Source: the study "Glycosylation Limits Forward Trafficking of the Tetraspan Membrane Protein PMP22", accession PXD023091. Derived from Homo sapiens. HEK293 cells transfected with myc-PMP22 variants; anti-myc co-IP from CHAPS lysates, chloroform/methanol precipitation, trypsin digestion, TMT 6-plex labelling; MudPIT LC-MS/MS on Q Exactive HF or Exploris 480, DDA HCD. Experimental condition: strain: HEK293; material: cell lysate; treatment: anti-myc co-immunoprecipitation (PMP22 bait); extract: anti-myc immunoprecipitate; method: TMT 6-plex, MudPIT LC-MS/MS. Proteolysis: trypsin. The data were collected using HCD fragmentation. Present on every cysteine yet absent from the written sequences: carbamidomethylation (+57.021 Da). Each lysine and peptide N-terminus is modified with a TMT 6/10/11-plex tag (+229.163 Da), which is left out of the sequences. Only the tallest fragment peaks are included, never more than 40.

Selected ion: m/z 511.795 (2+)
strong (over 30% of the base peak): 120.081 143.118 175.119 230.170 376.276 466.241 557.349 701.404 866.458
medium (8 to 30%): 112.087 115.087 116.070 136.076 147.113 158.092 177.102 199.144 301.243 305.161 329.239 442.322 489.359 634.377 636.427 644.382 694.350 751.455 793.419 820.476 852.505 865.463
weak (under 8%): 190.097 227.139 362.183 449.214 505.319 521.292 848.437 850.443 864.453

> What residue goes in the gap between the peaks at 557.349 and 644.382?
Gap 87.033: serine (S), residue mass 87.032.

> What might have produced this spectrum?
* VLDSGFR | 99%

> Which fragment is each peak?
immonium F at 120.081 | y4 at 466.241 | tag ion at 230.170 | y1 at 175.119 | b3 at 557.349 | b5 at 701.404 | b1 at 329.239 | y1-17 at 158.092 | a1 at 301.243 | y6 at 694.350 | b2 at 442.322 | b4 at 644.382 | y2-17 at 305.161 | immonium R-17 at 112.087 | y3-17 at 362.183 | y4-17 at 449.214

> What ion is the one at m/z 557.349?
Peak m/z 557.349 -> b3: the first 3 residues (VLD), charge 1+.